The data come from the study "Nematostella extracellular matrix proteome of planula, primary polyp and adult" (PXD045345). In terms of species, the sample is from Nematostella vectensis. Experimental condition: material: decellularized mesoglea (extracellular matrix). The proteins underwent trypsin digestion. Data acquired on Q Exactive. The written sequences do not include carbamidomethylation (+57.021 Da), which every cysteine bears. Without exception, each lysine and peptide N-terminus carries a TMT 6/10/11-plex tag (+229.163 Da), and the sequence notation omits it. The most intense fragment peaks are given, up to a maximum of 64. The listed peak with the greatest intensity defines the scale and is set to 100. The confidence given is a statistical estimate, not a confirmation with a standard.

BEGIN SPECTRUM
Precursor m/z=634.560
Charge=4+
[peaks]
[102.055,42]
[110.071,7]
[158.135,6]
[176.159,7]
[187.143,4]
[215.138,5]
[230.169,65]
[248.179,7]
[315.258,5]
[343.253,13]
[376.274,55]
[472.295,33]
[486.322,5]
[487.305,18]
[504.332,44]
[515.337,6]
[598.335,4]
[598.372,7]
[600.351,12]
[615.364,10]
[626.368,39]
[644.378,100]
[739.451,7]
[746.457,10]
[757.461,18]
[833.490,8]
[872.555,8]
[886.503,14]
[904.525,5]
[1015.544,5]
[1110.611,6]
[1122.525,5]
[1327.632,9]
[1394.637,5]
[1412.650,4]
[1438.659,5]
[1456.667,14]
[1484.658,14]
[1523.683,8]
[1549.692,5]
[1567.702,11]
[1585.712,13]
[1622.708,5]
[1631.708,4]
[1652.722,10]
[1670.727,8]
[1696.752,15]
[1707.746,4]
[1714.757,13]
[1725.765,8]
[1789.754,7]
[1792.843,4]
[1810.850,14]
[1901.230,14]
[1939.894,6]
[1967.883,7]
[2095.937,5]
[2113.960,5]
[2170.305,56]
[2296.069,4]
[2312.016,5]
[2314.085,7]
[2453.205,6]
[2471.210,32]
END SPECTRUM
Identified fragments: y1 +K 376.274 | y2 +Q 504.332 | y4 +LE 746.457 | y5 +S 833.490 | y6 +A 904.525 | b1 +L 343.253 | b2 +E 472.295 | b4 +AT 644.378 | b5 +I 757.461 | b6 +E 886.503 | b7 +E 1015.544 | b11 1484.658 | b14 +M(+15.99)AS 1789.754 | y2-H2O 486.322 | y2-NH3 487.305 | y3-H2O 615.364 | y12-CH4SO 1585.712 | y13-CH4SO 1714.757 | b4-H2O 626.368 | b5-H2O 739.451 | b14-CH4SO 1725.765 | b16-CH4SO 1967.883 | b17-CH4SO 2095.937 | a1 315.258 | a3 515.337 | a11 1456.667 | TI-CO internal 187.143 | TI internal 215.138 | imm. E 102.055 | whole tag 230.169
Peptide candidates: {"LEATIEEESTNM(+15.99)ASLEQK with a calcium ion in place of two protons (+37.947 Da); the site is not settled": 0.90}
Protein match: Tropomyosin (NEMVEDRAFT_v1g109978, A7S9G3); Residues: 151-168